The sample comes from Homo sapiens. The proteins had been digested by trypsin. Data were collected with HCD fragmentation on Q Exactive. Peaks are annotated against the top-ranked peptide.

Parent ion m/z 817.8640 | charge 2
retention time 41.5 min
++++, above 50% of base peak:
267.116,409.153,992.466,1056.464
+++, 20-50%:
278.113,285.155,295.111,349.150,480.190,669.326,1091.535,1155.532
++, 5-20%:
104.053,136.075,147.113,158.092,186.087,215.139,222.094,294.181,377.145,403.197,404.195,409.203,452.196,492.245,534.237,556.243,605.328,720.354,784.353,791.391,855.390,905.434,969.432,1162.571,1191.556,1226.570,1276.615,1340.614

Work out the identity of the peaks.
{"imm(M)": 104.053, "imm(Y)": 136.075, "y1": 147.113, "internal-NA-CO": 158.092, "internal-NA": 186.087, "a2": 267.116, "internal-YN": 278.113, "internal-NAV": 285.155, "y2": 294.181, "b2": 295.111, "internal-YNA": 349.150, "b3": 409.153, "y3": 409.203, "a4": 452.196, "b4": 480.190, "y4-CH4SO": 492.245, "y4": 556.243, "y5-CH4SO": 605.328, "y5": 669.326, "y6-CH4SO": 720.354, "y6": 784.353, "y7-CH4SO": 791.391, "y7": 855.390, "y8-CH4SO": 905.434, "y8": 969.432, "y9-CH4SO": 992.466, "y9": 1056.464, "y10-CH4SO": 1091.535, "y10": 1155.532, "y11-CH4SO": 1162.571, "y11": 1226.570, "y12-CH4SO": 1276.615, "y12": 1340.614}

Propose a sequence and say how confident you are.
{"MYNAVSNADLM(ox)DFK": "99%"}

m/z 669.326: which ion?
Peak m/z 669.326 -> y5: the last 5 residues (LMDFK), charge 1+.

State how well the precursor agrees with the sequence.
Expected m/z 817.8631; deviation +1.1 ppm.